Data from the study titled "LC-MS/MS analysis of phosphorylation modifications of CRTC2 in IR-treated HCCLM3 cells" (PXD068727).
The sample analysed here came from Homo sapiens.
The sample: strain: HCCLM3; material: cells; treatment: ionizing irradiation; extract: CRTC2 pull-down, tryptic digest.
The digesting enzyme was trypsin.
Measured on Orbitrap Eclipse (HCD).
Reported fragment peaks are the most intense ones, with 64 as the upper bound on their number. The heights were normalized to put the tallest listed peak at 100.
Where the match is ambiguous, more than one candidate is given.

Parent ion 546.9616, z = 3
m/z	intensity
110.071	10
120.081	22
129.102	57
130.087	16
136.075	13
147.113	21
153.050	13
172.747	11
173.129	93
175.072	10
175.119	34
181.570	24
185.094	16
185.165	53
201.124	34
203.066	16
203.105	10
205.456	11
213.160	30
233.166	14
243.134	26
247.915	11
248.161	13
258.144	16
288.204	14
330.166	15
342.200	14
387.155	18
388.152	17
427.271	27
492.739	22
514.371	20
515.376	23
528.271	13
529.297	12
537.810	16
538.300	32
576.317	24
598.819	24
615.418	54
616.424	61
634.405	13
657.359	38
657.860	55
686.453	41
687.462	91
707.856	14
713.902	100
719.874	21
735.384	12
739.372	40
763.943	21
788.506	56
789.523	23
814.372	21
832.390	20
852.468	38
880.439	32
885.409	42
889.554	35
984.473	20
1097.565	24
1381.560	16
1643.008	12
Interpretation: TVELVIVADHSEAQK
P(correct): 0.99
Mods: none | Calculated mass: 1637.8625 Da | Intensity explained: 25% | Taxon: Homo sapiens | Neutral mass: 1637.863 Da | Stretches of unproven order: T1-V2, D9-Q14
What each peak is: 110.071 = H immonium, 129.102 = y1-18, 130.087 = y1-17, 147.113 = y1, 173.129 = a2, 201.124 = b2, 258.144 = y2-17, 330.166 = b3, 492.739 = y9(2+), 598.819 = y11(2+), 719.874 = y13(2+), 814.372 = y7, 885.409 = y8, 984.473 = y9, 1097.565 = y10